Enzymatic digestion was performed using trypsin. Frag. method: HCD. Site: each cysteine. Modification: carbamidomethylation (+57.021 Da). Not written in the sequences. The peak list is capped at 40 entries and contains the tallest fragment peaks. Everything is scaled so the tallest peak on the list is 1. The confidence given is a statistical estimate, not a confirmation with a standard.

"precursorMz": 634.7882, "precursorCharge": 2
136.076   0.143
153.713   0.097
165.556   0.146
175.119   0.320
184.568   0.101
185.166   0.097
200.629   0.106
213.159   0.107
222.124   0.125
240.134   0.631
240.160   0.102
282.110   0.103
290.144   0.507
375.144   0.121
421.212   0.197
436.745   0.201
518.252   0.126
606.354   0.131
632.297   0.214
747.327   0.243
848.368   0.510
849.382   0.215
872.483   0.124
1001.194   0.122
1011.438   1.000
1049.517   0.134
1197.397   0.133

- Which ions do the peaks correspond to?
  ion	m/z
y(1)	175.119
y(2)	290.144
y(4)	518.252
y(5)	632.297
y(6)	747.327
y(7)	848.368
y(8)	1011.438
b(3)	421.212
b(2)-18	240.134
imm Y	136.076

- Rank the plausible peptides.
  - EKYTDNLDDR [0.99]

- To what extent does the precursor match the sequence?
  The error is -4.9 ppm relative to the theoretical m/z of 634.7913.

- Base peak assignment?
  m/z: 1011.438 | Ion: y(8) | Description: the last 8 residues (YTDNLDDR), charge 1+

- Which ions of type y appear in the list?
  y1, y2, y4, y5, y6, y7 and y8.